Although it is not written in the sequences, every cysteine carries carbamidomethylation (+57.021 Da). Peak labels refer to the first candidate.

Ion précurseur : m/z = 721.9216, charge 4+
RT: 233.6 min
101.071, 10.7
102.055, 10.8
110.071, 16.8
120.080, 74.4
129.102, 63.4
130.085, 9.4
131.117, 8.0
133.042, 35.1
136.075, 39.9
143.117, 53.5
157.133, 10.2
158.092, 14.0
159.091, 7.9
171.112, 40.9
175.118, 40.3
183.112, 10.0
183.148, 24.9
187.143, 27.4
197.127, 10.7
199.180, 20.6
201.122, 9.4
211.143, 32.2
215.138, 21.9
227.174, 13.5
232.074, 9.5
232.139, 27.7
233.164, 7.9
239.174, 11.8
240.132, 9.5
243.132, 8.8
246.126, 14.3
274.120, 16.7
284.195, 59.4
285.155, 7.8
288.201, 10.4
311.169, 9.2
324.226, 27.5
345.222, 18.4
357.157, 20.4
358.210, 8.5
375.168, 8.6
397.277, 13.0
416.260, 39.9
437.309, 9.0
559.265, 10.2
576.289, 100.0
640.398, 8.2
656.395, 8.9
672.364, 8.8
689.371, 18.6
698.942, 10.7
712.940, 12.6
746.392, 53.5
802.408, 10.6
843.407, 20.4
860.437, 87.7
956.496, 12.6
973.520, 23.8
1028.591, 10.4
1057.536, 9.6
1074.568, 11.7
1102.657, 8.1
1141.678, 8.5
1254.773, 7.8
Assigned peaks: y_1 (175.118), y_2 (232.139), y_3 (345.222), y_4 (416.260), y_5 (576.289), y_6 (689.371), y_7 (746.392), y_8 (860.437), y_9 (973.520), y_10 (1074.568), b_2 (171.112), b_3 (284.195), b_4 (397.277), b_6 (640.398), b_12++ (656.395), b_13++ (712.940), y_1-NH3 (158.092), y_5-NH3 (559.265), y_8-NH3 (843.407), y_9-NH3 (956.496), y_10-NH3 (1057.536), a_2 (143.117), internal PL-CO (183.148), internal IT-CO (187.143), internal IT-H2O (197.127), internal IL-CO (199.180), internal PL (211.143), internal IT (215.138), internal IL (227.174), internal CA (232.074), internal LC-CO (246.126), internal LC (274.120), internal LNG (285.155), internal PLL (324.226), internal CIT-H2O (357.157), internal FPL (358.210), internal CIT (375.168), internal PLLL (437.309), immonium F (120.080), immonium C(cam) (133.042)
Peptide: AVILKDSKVFPLLLCITLNGLCALGR
Estimated confidence: high
Chemical formula: C131H226N34O34S2 | Error: +4.5 ppm | Bond coverage: 16 of 25 | Source protein: Gasdermin-E (GSDME, O60443) | Position in protein: 468-493 | Protein's organism: Homo sapiens | Measured neutral mass: 2883.657 Da | Order not shown by the fragments: A1-V2, K5-D6, S7-L12, L14-I16

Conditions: The biological source of the sample is Homo sapiens. Experimental condition: material: primary fibroblasts; treatment: interleukin 1-beta; extract: cytoplasmic fraction; method: Q Exactive, data-dependent, label-free. The peptides result from digestion with trypsin. Fragmentation: HCD.